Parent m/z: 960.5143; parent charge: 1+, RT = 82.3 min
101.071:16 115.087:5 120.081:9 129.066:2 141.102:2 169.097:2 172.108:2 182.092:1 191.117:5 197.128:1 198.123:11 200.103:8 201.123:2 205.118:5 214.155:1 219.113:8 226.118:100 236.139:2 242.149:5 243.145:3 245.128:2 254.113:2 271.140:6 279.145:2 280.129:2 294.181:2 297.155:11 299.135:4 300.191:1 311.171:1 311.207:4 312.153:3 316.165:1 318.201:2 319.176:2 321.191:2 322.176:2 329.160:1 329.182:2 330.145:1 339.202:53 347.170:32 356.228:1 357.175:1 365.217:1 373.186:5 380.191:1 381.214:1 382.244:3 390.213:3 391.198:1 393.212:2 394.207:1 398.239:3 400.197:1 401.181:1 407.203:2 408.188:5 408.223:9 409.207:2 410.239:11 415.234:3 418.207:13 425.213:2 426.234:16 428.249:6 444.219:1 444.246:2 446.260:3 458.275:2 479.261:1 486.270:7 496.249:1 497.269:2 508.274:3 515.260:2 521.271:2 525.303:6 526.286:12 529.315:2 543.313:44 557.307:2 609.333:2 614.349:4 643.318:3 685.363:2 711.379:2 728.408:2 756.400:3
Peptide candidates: {"FAQAPQLSV": "99%"}
Elemental formula: C44H69N11O13
Monoisotopic mass: 959.5076 Da
Error: -0.6 ppm
Share of listed intensity explained: 53%
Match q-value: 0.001
Protein: Transcriptional repressor p66-beta (GATAD2B, Q8WXI9)
Protein positions: 533-541
Measured neutral mass: 959.507 Da
Order not fixed by the main ion series: F1-A2, S8-V9
Fragment ions: 101.071 [Q immonium] | 120.081 [F immonium] | 191.117 [a(2)] | 205.118 [y(2)] | 219.113 [b(2)] | 271.140 [int AQA] | 297.155 [int QAP] | 300.191 [y(3)-H2O] | 311.171 [int QLS-H2O] | 318.201 [y(3)] | 319.176 [a(3)] | 329.182 [int QLS] | 339.202 [int PQL] | 347.170 [b(3)] | 390.213 [a(4)] | 400.197 [b(4)-H2O] | 401.181 [b(4)-NH3] | 410.239 [int APQL] | 418.207 [b(4)] | 425.213 [int QAPQ] | 426.234 [int PQLS] | 428.249 [y(4)-H2O] | 446.260 [y(4)] | 515.260 [b(5)] | 525.303 [y(5)-H2O] | 526.286 [y(5)-NH3] | 543.313 [y(5)] | 614.349 [y(6)] | 643.318 [b(6)] | 728.408 [a(7)] | 756.400 [b(7)]

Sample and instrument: The sample was prepared from Homo sapiens. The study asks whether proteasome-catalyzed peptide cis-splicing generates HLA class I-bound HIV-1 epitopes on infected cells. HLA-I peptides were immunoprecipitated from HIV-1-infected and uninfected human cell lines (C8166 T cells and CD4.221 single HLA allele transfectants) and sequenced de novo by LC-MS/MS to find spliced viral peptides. Recorded for this sample: strain: CD4.221 HLA-C*03:03 transfectant; material: B cell line cells; treatment: HIV-1 NL4-3 infection; extract: HLA class I-bound peptides (W6/32 immunoprecipitation). The peptides were analyzed without enzymatic digestion. MS instrument: Orbitrap Fusion Lumos.